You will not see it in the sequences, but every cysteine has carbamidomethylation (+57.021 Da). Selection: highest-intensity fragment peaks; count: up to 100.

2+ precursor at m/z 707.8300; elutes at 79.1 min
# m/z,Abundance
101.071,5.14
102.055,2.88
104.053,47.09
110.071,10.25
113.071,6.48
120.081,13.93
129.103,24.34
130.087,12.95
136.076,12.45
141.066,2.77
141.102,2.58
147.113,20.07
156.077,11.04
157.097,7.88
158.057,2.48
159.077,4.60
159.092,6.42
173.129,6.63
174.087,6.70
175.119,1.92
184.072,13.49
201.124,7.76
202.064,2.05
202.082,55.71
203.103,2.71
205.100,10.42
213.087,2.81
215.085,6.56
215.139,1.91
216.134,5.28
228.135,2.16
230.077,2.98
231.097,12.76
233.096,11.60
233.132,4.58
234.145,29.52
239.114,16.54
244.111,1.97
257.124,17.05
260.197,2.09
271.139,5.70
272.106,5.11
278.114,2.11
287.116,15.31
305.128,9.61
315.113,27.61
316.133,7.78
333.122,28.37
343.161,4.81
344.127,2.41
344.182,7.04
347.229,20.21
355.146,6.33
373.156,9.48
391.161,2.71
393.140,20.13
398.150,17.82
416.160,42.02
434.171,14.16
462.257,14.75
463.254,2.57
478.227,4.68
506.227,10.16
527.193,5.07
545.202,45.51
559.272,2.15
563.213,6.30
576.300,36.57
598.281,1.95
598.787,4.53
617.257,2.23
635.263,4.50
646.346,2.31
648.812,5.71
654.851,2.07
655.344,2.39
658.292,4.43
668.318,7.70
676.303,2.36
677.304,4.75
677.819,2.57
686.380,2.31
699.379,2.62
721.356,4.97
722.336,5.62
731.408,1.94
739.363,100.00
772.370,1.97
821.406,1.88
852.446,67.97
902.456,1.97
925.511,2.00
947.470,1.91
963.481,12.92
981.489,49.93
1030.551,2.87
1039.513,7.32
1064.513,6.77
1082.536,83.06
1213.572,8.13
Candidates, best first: {"[+43.0058]-GTMTEIYNDLSK": "99%"}
PTMs: carbamylation on the N-terminus | Error: +0.6 ppm | Backbone bonds with an ion: 10 of 11 | From protein: MYND-type zinc finger-containing chromatin reader ZMYND8 (ZMYND8, Q9ULU4) | Organism: Homo sapiens | Neutral mass: 1413.645 Da
Ion assignments: 147.113 -> y1 | 234.145 -> y2 | 347.229 -> y3 | 462.257 -> y4 | 576.300 -> y5 | 739.363 -> y6 | 852.446 -> y7 | 981.489 -> y8 | 1082.536 -> y9 | 1213.572 -> y10 | 202.082 -> b2 | 333.122 -> b3 | 434.171 -> b4 | 563.213 -> b5 | 676.303 -> b6 | 129.103 -> y1-H2O | 130.087 -> y1-NH3 | 216.134 -> y2-H2O | 559.272 -> y5-NH3 | 721.356 -> y6-H2O | 722.336 -> y6-NH3 | 963.481 -> y8-H2O | 598.281 -> y10-H2O^2 | 648.812 -> y11-H2O^2 | 184.072 -> b2-H2O | 315.113 -> b3-H2O | 416.160 -> b4-H2O | 545.202 -> b5-H2O | 658.292 -> b6-H2O | 174.087 -> a2 | 305.128 -> a3 | 173.129 -> LS-CO internal | 201.124 -> LS internal | 203.103 -> TE-CO internal | 205.100 -> TM-CO internal | 213.087 -> TE-H2O internal | 215.085 -> TM-H2O internal | 230.077 -> ND internal | 231.097 -> TE internal | 233.096 -> TM internal | 278.114 -> YN internal | 343.161 -> NDL internal | 344.182 -> TEI internal | 393.140 -> YND internal | 506.227 -> IYND internal | 102.055 -> immonium E | 104.053 -> immonium M | 136.076 -> immonium Y

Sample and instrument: The material is from Homo sapiens. The sample: strain: U2OS; treatment: untreated; time: 0 h; extract: His10-SUMO-2 conjugate purification (denaturing). The digesting enzyme was trypsin. Peptide fragmentation: HCD.